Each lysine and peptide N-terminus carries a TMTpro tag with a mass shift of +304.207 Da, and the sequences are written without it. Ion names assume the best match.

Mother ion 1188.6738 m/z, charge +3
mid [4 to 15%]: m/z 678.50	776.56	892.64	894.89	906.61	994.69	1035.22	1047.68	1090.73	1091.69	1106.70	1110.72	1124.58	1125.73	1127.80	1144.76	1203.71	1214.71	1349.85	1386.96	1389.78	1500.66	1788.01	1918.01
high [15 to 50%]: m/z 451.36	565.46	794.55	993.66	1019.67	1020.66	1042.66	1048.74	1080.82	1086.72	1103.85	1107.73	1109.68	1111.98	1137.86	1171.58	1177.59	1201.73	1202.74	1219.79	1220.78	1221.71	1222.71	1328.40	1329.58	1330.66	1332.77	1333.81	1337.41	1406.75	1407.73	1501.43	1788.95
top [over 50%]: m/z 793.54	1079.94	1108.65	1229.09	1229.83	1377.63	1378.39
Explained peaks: y1 (451.36), y2 (565.46), y3 (678.50), b5-NH3 or y4-NH3 (776.56), y4 or b5 (793.54), y5 (892.64), b14^2 (894.89), b6 (906.61), y6 (993.66), b7 (1019.67), b7 13C (1020.66), b17^2 (1079.94), y7-H2O (1090.73), b8 (1106.70), y7 (1108.65), y7 13C (1109.68), b9-H2O (1201.73), b9 (1219.79), b9 13C (1220.78), y8 (1221.71), y8 13C (1222.71), b20^2 (1229.09), y19^2 (1229.83), b10 (1332.77), b10 13C (1333.81), y9 (1349.85), b23-H2O^2 or y22-H2O^2 (1377.63), y10-NH3 (1389.78), y10 (1406.75), y10 13C (1407.73), b25^2 (1500.66), b14 (1788.01)
Assignment: NSVTSLLSIINDLLEQLGQLDTVDLNK (99%)
Mass error: +1.1 ppm
Matched intensity: 60%
Cleavages seen: 15 of 26
Taxon: Homo sapiens

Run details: Sample species: Homo sapiens. Experimental condition: strain: HEK293T; material: cultured cells; extract: AHA-labelled newly synthesized proteins, streptavidin enrichment. Peptides were generated by digestion with trypsin. Run on Orbitrap Fusion Lumos, fragmented with CID. The fragment scans are low resolution (about ±0.5 m/z).